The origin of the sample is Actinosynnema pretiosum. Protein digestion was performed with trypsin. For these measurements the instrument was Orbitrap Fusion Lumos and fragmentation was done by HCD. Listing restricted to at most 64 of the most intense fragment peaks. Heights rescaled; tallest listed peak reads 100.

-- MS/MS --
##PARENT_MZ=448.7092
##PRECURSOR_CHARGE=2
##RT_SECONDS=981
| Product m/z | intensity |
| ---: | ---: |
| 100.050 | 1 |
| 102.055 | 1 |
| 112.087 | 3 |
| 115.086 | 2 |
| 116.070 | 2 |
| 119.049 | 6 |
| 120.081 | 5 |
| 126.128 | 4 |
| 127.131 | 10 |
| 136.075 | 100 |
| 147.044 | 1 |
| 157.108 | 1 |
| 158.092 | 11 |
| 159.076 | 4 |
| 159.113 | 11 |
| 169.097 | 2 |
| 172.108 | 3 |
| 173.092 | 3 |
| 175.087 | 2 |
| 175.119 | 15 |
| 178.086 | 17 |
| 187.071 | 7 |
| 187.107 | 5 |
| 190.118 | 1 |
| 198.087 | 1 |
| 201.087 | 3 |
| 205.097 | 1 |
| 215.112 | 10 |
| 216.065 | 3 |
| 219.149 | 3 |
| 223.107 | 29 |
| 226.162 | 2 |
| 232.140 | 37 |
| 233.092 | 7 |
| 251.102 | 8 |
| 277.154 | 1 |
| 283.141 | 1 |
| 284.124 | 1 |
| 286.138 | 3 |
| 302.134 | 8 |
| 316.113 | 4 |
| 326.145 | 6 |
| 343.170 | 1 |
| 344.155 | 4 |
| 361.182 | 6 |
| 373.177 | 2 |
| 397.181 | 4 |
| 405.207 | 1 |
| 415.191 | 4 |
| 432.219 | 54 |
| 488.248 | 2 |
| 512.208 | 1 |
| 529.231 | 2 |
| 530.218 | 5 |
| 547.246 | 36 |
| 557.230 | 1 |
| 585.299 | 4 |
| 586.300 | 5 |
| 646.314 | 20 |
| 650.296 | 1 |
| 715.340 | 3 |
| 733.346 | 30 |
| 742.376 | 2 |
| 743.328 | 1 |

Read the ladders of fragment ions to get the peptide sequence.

The precursor at m/z 448.7092, charge 2+, has a neutral mass of 895.404 Da.

The y ladder begins at 19.018 (water plus a proton) and is read from the C-terminus:
y1 175.119: +156.101 = R
y2 232.140: +57.021 = G
y3 361.182: +129.042 = E
y4 432.219: +71.037 = A
y5 547.246: +115.027 = D
y6 646.314: +99.068 = V
y7 733.346: +87.032 = S
From the final y ion to the full peptide (MH+): 163.07 = Y

The assignment is YSVDAEGR, and calculation gives its mass as 895.404 Da.

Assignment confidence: very strong
Peak assignments: Imm-E = 102.055 | Imm-R-NH3 = 112.087 | Imm-Y = 136.075 | y1-H2O+ = 157.108 | y1-NH3+ = 158.092 | DA-CO internal = 159.076 | SV-CO internal = 159.113 | SV-H2O internal = 169.097 | AE-CO internal = 173.092 | y1+ = 175.119 | DA internal = 187.071 | SV internal = 187.107 | AE internal = 201.087 | y2-NH3+ = 215.112 | a2+ = 223.107 | y2+ = 232.140 | b2-H2O+ = 233.092 | b2+ = 251.102 | SVD-H2O internal = 284.124 | VDA internal = 286.138 | SVD internal = 302.134 | DAE internal = 316.113 | y3-H2O+ = 343.170 | y3-NH3+ = 344.155 | y3+ = 361.182 | y4-NH3+ = 415.191 | y4+ = 432.219 | y5-H2O+ = 529.231 | y5-NH3+ = 530.218 | y5+ = 547.246 | y6+ = 646.314 | y7-H2O+ = 715.340 | y7+ = 733.346